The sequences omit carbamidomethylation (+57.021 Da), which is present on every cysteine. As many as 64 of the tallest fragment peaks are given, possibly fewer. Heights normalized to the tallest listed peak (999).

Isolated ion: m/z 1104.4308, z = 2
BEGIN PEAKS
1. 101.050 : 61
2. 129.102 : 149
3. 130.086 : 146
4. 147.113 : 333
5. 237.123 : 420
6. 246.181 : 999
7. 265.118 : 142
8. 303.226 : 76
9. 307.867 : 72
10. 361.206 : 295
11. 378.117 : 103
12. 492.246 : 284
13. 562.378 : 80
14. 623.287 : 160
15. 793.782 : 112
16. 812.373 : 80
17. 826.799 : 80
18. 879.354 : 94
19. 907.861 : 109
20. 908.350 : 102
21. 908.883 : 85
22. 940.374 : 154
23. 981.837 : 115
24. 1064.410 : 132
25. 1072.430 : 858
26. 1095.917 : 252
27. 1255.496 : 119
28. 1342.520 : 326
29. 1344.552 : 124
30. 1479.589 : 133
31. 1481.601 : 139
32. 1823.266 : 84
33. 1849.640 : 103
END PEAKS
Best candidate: TYEGM[+15.9949]MHSSCQQEMMDVK
Estimated probability: 60%
Competing matches: TYEGMM[+15.9949]HSSCQQEMMDVK, probability 40%
Positional isomers that this scan does not fully resolve.
Interpreted peaks under the best match: 246.181 [y2], 1072.430 [prec-CH4SO(2+)], 237.123 [a2], 147.113 [y1], 1342.520 [y11], 361.206 [y3], 492.246 [y4], 1095.917 [prec-NH3(2+)], 623.287 [y5], 129.102 [y1-H2O], 130.086 [y1-NH3], 265.118 [b2], 1479.589 [y12], 1255.496 [y10], 981.837 [b16(2+)], 907.861 [y15(2+)], 879.354 [y14(2+)]

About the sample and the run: The origin of the sample is Homo sapiens. Recorded for this sample: method: Q Exactive, LC-MS/MS. Digestion of the proteins employed trypsin. Precursors were fragmented using HCD.